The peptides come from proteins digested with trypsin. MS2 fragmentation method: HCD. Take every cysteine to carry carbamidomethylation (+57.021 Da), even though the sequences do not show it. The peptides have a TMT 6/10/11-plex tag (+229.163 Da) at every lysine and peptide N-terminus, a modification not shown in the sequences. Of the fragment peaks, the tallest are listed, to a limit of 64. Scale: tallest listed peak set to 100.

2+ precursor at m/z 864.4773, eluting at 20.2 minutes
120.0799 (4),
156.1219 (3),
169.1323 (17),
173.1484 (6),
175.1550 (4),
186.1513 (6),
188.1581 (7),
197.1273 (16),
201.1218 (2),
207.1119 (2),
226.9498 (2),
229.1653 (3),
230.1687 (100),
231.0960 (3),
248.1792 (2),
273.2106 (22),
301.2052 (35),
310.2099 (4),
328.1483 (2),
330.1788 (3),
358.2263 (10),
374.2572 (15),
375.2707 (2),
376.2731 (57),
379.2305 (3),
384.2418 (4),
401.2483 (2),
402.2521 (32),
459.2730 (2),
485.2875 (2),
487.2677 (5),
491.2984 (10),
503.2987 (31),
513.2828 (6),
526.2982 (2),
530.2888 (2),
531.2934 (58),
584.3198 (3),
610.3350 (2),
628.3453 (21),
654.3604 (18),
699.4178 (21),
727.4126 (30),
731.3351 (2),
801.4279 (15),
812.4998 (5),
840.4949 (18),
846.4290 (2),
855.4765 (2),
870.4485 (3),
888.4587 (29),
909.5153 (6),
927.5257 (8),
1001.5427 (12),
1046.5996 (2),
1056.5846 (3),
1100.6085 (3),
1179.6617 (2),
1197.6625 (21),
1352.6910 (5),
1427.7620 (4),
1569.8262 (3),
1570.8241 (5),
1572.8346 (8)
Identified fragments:
376.2731: y1 +K
491.2984: y2 +D
654.3604: y3 +Y
801.4279: y4 +F
888.4587: y5 +S
1001.5427: y6 +I
1100.6085: y7 +V
1197.6625: y8 +P
1427.7620: y10 +TE
301.2052: b1 +A
402.2521: b2 +T
531.2934: b3 +E
628.3453: b4 +P
727.4126: b5 +V
840.4949: b6 +I
927.5257: b7 +S
1352.6910: b10 +FYD
870.4485: y5-H2O
1179.6617: y8-H2O
384.2418: b2-H2O
513.2828: b3-H2O
610.3350: b4-H2O
909.5153: b7-H2O
1056.5846: b8-H2O
273.2106: a1
374.2572: a2
503.2987: a3
699.4178: a5
812.4998: a6
855.4765: p-H2O++
169.1323: PV-CO internal
197.1273: PV internal
201.1218: IS internal
231.0960: TE internal
310.2099: PVI internal
328.1483: TEP internal
120.0799: imm F
230.1687: intact tag
Rank 1: ATEPVISFYDK
Est. probability: 0.99
Chemical formula: C75[13C]8H128N14[15N]2O23
Precursor error: -8.5 ppm
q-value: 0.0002
Precursor neutral mass: 1726.940 Da
Stretches of unproven order: none